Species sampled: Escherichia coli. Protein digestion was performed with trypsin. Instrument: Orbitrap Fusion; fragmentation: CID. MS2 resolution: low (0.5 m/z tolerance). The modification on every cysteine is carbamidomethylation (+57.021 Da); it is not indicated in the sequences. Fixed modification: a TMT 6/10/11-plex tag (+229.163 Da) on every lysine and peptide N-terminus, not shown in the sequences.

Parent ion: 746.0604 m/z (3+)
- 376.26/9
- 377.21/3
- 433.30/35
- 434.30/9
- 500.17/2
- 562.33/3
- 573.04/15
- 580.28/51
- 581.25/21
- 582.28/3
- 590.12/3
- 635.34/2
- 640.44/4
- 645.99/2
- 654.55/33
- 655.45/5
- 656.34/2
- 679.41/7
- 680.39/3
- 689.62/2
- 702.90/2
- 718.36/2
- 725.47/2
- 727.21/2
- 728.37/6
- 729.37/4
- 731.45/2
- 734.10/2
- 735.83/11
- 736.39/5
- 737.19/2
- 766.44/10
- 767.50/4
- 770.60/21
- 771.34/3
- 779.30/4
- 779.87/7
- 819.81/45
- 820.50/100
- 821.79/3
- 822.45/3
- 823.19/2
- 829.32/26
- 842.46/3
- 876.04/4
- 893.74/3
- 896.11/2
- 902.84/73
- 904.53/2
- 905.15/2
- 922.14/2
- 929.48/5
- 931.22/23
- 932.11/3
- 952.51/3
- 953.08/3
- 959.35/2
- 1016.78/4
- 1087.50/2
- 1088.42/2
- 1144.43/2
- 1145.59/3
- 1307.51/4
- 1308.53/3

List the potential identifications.
* DAAQLTEEGYYSVFGK (confidence 0.99)

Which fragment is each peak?
376.26 is y(1), 377.21 is y(1)+i, 433.30 is y(2), 434.30 is y(2)+i, 562.33 is y(3)-H2O, 573.04 is b(9)²⁺, 580.28 is y(3), 581.25 is y(3)+i, 654.55 is b(10)²⁺, 679.41 is y(4), 680.39 is y(4)+i, 728.37 is b(5), 735.83 is b(11)²⁺, 766.44 is y(5), 767.50 is y(5)+i, 770.60 is b(12)-H2O²⁺, 779.30 is b(12)²⁺, 819.81 is b(13)-H2O²⁺, 829.32 is b(6) or b(13)²⁺, 902.84 is b(14)²⁺, 929.48 is y(6), 931.22 is b(15)²⁺, 1087.50 is b(8), 1144.43 is b(9), 1307.51 is b(10), 1308.53 is b(10)+i